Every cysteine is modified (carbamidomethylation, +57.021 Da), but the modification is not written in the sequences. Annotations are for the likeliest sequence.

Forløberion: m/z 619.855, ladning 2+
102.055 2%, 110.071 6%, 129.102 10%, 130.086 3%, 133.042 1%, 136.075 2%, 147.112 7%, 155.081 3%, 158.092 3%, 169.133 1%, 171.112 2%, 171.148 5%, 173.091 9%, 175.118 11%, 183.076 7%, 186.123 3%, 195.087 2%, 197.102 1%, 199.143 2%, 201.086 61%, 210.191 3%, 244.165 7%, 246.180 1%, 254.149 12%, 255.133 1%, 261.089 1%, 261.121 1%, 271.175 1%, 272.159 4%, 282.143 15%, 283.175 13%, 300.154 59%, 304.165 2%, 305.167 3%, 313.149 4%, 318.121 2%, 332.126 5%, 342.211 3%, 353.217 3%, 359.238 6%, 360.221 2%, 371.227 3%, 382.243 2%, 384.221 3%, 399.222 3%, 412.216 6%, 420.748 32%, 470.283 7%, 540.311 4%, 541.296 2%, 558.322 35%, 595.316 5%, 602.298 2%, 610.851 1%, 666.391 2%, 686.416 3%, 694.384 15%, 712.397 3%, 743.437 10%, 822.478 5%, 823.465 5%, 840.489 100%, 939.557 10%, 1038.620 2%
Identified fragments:
840.489: y8
300.154: b3
282.143: b3-H2O
939.557: y9
743.437: y7
412.216: y4-H2O
823.465: y8-NH3
822.478: y8-H2O
272.159: a3
313.149: internal-PNT
371.227: a4
399.222: b4
171.112: b2
102.055: Imm-E
610.851: prec-H2O²⁺
Potential peptides: {"GIEVPTVLPNTV": 0.30, "something unlisted": 0.70}
Neutral mass: 1237.695 Da

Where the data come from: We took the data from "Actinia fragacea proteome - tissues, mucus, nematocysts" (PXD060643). The origin of the sample is Actinia fragacea. Recorded for this sample: extract: SDT buffer protein extract, trypsin digest. Proteins were cut into peptides with trypsin. These are HCD spectra acquired on Q Exactive HF.